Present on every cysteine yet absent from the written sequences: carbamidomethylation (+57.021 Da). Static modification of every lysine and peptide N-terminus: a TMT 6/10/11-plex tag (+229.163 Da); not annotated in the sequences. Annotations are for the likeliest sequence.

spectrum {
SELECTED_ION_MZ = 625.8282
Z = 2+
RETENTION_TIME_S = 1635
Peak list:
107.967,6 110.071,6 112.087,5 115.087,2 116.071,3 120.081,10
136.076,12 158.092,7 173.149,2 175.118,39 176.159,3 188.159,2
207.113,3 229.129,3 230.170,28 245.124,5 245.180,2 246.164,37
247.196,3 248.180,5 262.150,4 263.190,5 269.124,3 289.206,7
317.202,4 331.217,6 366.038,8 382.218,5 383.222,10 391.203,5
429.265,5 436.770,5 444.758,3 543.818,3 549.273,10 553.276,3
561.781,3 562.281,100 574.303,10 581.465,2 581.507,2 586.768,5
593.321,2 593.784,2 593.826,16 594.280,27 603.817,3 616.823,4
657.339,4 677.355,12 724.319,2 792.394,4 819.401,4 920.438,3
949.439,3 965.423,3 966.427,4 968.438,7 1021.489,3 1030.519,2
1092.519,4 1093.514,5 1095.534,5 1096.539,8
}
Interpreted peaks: y1 175.118 | y2 262.150 | y7 677.355 | y9 920.438 | b1 331.217 | b3 574.303 | b6 819.401 | y1-NH3 158.092 | y2-NH3 245.124 | b4-H2O 657.339 | prec-H2O++ 616.823 | immonium R-NH3 112.087 | cleaved tag 230.170
ID: TQDTGSAVSR - 99%
Mods: only the fixed ones
Calculated monoisotopic mass: 1249.6465 Da
Precursor error: -3.7 ppm
Protein: Microtubule organization protein AKNA (Akna, Q80VW7)
Residues: 1221-1230
Residues whose order the peaks leave open: Q2-D3, T4-S6, A7-V8

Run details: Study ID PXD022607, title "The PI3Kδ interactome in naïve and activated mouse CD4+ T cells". The analysed material came from Mus musculus. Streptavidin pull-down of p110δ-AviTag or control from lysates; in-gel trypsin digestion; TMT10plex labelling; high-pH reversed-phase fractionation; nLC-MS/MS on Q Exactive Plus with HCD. The sample: material: CD4+ T cell blasts; extract: streptavidin affinity purification; mixed: p110δ-AviTag vs control pull-down, unstimulated vs TCR-stimulated. Protein cleavage by trypsin. The mass spectrometer used was Q Exactive Plus, with HCD as the fragmentation method.